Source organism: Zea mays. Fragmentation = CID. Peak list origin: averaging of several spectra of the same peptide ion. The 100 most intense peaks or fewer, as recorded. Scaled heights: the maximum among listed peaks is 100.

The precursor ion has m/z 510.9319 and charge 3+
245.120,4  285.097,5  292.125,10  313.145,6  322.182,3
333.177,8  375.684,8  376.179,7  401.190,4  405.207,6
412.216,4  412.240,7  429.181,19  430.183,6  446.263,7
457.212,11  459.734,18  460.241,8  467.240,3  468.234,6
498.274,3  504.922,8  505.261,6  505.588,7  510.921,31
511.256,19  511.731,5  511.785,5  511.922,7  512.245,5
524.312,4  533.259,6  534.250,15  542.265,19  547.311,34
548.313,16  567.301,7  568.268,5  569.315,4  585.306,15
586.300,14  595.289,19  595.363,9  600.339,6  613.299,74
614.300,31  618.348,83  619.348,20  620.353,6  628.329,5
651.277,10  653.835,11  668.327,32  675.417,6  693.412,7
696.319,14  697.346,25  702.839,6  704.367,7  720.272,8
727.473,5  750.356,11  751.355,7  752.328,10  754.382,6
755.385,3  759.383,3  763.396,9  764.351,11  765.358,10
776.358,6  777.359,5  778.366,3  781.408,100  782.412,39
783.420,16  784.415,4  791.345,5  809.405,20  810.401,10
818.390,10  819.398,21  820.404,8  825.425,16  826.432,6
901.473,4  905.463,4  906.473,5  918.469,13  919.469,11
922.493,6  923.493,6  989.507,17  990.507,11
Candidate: HSGFIAHYATLASR 99%
Molecular formula: C69H103N21O19 | Theoretical neutral mass: 1529.7739 Da | Matched intensity: 68% | Bonds covered: 10 of 13 | Residues the ladder does not order: G3-F4, A12-R14
Peak labels: y2-NH3 245.120; internal-SGF 292.125; internal-IAH 322.182; y3 333.177; b7++ 375.684; b7++ M+1 376.179; a4 401.190; internal-SGFI 405.207; b4 429.181; b4 M+1 430.183; y4 446.263; b8++ 457.212; y8++ 459.734; y8++ M+1 460.241; p-H2O+++ 504.922; p-H2O+++ M+1 505.261; p-H2O+++ M+2 505.588; p+++ 510.921; p+++ M+1 511.256; b10-H2O++ 534.250; b5 542.265; y5 547.311; y5 M+1 548.313; a6 585.306; b6-H2O 595.289; y6-H2O 600.339; b6 613.299; b6 M+1 614.300; y6 618.348; y6 M+1 619.348; y6 M+2 620.353; y12++ 653.835; y13++ 697.346; b7 750.356; b7 M+1 751.355; y7-H2O 763.396; y7 781.408; y7 M+1 782.412; y7 M+2 783.420; y7 M+3 784.415; y8 918.469; y8 M+1 919.469; y9 989.507; y9 M+1 990.507